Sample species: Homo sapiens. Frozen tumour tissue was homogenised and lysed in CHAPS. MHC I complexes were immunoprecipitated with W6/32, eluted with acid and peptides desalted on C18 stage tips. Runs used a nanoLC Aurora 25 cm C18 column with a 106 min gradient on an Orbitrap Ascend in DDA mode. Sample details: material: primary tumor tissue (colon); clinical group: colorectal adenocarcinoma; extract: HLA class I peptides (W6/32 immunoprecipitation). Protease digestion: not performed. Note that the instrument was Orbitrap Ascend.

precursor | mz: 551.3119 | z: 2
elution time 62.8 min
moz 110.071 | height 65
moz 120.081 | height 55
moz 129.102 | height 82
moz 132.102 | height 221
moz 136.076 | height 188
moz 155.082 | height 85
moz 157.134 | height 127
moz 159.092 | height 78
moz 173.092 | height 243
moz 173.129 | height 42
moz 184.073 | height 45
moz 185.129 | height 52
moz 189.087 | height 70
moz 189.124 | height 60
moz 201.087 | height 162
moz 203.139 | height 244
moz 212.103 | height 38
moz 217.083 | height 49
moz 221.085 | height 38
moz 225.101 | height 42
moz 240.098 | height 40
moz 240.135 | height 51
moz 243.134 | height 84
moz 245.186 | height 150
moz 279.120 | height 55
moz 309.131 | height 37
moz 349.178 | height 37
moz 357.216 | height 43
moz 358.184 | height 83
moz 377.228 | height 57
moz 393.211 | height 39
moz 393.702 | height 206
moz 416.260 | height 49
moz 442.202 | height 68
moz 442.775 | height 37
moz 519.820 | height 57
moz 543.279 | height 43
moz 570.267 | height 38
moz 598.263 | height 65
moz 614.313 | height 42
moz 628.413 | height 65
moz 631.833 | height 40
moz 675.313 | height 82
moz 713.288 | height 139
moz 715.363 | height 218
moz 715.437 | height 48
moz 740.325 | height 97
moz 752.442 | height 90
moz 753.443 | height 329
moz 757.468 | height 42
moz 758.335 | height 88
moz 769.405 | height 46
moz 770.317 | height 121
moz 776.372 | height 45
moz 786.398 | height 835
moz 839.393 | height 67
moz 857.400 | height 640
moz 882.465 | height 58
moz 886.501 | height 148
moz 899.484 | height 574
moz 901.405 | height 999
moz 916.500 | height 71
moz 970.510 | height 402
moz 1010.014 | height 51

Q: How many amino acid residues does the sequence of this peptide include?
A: Length: 10 residues.

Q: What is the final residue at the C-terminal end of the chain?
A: The residue is leucine or isoleucine (L/I).

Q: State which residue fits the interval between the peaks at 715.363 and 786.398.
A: The peaks are 71.035 apart, matching alanine (A) with residue mass 71.037.

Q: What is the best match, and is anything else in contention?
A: KEVETQALAL
Match confidence: very high

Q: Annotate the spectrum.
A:
- y1, 132.102
- y2, 203.139
- b3, 357.216
- b6, 715.363
- b6++, 358.184
- b7, 786.398
- b7++, 393.702
- b8, 899.484
- y2-H2O, 185.129
- b2-H2O, 240.135
- b6-H2O++, 349.178
- b8-NH3, 882.465

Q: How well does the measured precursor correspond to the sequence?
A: The theoretical value, m/z 551.3111, yields a relative error of +1.4 ppm.

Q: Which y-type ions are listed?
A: y1 and y2.

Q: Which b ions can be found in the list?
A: b3, b6, b7 and b8.

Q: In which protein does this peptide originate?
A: Nucleolar protein 9 (NOP9, Q86U38), residues 91 to 100.